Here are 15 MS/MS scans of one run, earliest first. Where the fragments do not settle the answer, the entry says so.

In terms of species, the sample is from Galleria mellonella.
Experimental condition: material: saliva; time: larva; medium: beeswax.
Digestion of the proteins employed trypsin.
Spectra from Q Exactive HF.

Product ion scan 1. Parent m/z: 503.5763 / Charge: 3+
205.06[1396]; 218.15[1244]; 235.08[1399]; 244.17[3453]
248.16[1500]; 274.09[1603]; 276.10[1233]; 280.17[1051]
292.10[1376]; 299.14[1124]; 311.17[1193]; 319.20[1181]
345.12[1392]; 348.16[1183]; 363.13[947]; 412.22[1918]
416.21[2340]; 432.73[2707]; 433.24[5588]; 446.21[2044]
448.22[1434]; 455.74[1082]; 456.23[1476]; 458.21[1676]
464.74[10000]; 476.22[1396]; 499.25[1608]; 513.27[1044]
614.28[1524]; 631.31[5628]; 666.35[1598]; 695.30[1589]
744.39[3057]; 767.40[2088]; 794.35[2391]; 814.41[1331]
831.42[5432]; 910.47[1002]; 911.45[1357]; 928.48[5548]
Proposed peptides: unassigned

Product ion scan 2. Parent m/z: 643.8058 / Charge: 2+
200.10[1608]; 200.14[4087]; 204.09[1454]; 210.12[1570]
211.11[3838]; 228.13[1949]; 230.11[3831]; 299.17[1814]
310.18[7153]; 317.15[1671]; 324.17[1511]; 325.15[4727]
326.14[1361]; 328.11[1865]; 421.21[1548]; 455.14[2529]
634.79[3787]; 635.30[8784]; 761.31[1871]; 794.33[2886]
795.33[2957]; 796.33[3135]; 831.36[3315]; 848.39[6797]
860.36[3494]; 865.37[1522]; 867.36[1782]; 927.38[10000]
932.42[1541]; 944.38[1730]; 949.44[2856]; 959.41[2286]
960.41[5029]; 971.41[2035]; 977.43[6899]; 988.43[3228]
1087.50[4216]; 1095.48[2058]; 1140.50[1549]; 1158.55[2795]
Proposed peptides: no confident match

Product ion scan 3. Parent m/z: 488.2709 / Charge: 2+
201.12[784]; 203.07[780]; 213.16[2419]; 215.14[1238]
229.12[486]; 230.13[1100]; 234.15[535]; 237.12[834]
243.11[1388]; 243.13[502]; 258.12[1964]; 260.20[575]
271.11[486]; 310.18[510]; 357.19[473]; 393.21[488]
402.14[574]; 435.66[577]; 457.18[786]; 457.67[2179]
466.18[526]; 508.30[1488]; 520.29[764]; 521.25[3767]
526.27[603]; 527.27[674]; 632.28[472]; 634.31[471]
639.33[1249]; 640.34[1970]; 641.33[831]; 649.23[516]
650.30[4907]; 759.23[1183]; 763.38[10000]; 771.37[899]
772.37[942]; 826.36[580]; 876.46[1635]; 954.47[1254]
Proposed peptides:
1. VLLESC(cam)VR (prob. 0.90)
Annotated peaks: b2 213.16, int(LE-CO) 215.14, int(LE) 243.13, y4 521.25, y5-H2O 632.28, y5 650.30, y6 763.38, y7 876.46

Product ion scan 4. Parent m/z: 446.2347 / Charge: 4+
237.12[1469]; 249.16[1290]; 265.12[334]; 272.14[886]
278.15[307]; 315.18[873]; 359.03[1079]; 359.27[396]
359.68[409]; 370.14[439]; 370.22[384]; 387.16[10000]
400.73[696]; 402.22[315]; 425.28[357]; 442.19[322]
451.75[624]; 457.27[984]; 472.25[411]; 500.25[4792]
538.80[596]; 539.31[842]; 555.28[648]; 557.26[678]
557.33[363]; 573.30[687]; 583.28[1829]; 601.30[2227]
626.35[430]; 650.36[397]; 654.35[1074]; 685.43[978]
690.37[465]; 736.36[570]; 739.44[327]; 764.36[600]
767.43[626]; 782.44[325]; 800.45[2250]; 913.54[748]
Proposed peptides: unidentified

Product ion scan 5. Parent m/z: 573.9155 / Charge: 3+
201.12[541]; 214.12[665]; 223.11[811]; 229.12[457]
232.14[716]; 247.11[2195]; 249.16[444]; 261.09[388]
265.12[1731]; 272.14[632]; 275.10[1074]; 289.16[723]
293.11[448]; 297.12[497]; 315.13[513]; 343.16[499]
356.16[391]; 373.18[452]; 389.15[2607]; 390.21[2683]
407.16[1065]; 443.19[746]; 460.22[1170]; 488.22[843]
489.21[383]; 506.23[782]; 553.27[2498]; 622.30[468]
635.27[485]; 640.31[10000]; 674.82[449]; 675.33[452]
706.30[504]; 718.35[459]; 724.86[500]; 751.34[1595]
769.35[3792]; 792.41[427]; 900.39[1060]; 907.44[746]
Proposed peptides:
1. EYNVEANMESYTNR (prob. 0.99)
Annotated peaks: int(VE-CO) 201.12, int(NV) 214.12, int(VE) 229.12, int(ME) 261.09, a2 265.12, y2-NH3 272.14, b2-H2O 275.10, y2 289.16, b2 293.11, int(EAN-H2O) 297.12, int(EAN) 315.13, int(NVE) 343.16, y3-NH3 373.18, b3-H2O 389.15, y3 390.21, b3 407.16, b4-H2O 488.22, b4 506.23, y4 553.27, y5-H2O 622.30, b5 635.27, y5 640.31, b6 706.30, y6-H2O 751.34, y6 769.35, y7 900.39

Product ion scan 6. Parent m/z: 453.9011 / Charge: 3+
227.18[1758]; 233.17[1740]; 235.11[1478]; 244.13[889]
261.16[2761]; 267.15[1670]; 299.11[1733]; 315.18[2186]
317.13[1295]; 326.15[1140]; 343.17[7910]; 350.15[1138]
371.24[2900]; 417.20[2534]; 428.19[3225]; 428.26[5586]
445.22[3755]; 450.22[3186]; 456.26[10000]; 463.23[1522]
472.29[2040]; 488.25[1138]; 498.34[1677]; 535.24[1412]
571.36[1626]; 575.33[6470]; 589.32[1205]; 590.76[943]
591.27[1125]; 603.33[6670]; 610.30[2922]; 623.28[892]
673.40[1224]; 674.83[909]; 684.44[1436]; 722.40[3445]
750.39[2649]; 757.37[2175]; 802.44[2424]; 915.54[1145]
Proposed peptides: none found

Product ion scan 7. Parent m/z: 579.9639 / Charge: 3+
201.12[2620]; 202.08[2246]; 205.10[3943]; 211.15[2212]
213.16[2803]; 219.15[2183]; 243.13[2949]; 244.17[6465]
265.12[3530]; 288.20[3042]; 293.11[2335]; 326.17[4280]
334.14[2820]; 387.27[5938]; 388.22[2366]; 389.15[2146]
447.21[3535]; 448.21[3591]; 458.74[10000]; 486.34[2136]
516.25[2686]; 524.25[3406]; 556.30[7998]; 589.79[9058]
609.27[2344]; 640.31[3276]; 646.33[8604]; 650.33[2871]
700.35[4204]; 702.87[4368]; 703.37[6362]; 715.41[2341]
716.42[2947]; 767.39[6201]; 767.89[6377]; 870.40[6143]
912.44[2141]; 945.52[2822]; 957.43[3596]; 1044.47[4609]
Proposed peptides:
1. GFELLFDAQGSQNRR (prob. 0.90)
Annotated peaks: b2 205.10, b3 334.14, y8++ 458.74, y9++ 516.25, y4-NH3 556.30, y10++ 589.79, y11++ 646.33, y6-NH3 700.35, y12++ 702.87, y12++ M+1 703.37, y13++ 767.39, y13++ M+1 767.89

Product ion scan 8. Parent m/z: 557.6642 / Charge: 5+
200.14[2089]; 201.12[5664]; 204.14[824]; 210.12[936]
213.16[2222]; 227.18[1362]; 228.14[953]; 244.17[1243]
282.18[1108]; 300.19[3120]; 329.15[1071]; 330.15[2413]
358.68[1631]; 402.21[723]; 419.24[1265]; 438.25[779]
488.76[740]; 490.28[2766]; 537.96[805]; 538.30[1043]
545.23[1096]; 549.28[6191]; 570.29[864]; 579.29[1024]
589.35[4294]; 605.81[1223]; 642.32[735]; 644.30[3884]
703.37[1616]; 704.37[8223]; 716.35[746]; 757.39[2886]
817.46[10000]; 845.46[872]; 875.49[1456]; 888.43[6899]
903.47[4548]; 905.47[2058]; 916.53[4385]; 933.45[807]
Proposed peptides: not identified

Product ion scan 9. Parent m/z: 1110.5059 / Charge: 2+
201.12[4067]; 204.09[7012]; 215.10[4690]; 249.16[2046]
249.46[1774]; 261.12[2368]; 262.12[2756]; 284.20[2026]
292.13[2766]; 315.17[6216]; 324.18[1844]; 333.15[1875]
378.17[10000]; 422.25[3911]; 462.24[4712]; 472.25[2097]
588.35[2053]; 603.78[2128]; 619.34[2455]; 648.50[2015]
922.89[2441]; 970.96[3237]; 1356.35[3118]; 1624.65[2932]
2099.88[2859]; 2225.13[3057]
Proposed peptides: no confident match

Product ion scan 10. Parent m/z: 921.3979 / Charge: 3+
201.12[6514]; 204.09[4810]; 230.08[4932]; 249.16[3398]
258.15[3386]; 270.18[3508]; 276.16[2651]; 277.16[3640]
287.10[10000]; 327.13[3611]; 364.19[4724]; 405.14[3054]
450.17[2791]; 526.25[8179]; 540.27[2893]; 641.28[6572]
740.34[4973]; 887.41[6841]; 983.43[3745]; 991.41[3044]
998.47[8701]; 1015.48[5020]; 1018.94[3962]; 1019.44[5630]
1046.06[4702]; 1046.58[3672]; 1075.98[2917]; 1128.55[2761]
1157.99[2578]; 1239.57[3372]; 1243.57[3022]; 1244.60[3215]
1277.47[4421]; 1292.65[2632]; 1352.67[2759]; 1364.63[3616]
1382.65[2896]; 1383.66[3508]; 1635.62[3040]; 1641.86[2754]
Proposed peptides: unidentified

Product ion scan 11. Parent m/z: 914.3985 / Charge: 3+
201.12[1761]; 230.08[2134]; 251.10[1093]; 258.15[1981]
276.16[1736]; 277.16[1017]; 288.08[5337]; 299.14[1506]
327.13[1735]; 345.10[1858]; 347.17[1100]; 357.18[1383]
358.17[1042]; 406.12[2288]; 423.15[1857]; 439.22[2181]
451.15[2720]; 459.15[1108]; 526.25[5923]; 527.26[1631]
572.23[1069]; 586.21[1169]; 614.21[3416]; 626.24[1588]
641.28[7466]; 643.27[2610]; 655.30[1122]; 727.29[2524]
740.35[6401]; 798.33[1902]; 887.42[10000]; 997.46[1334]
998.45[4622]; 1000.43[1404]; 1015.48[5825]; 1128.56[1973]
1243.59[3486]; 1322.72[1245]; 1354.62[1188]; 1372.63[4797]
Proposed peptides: unidentified
Several fragments fit a peptide of similar m/z: NGDYYLANDDNIEDIQFVDSYEK, charge 3, m/z 914.07; its peaks: y2 276.16, y3 439.22, y4 526.25, y5 641.28, y6 740.35, y7 887.42, y8 1015.48, y9 1128.56, y10 1243.59, y11 1372.63

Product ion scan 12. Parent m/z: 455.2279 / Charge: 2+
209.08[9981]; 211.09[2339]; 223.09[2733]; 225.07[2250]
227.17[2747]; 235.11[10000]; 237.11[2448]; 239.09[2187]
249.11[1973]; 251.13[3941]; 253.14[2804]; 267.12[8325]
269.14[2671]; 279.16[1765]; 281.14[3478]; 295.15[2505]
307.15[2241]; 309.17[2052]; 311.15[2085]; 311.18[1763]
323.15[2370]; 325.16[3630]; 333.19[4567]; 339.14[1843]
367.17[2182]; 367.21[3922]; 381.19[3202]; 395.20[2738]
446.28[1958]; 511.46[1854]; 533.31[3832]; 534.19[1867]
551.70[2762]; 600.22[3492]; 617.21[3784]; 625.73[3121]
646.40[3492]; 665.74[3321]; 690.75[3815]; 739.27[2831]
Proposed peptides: unknown

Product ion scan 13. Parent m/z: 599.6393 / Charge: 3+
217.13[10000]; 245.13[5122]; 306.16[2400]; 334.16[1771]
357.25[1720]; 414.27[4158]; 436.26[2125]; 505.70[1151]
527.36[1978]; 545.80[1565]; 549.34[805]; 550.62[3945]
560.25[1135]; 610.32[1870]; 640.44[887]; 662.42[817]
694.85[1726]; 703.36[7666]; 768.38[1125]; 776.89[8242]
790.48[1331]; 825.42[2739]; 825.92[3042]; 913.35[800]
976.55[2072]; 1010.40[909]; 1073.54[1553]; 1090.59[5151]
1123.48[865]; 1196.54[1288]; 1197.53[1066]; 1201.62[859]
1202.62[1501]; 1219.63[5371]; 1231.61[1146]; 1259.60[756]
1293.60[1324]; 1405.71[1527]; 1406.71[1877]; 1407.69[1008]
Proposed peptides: unidentified

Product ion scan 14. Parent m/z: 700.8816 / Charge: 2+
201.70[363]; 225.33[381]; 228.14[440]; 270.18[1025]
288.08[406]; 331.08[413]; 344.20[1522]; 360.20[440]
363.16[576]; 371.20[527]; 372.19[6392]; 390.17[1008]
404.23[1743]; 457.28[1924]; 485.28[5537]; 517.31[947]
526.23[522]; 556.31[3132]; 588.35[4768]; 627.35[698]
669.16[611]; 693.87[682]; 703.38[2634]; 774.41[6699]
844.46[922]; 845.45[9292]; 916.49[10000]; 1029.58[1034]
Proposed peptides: no reliable match

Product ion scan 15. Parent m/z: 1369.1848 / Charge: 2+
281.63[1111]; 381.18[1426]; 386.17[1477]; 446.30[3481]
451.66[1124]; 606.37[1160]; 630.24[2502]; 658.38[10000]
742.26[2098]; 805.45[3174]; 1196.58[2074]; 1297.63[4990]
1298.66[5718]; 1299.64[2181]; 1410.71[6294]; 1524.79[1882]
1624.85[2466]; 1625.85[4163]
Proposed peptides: not identified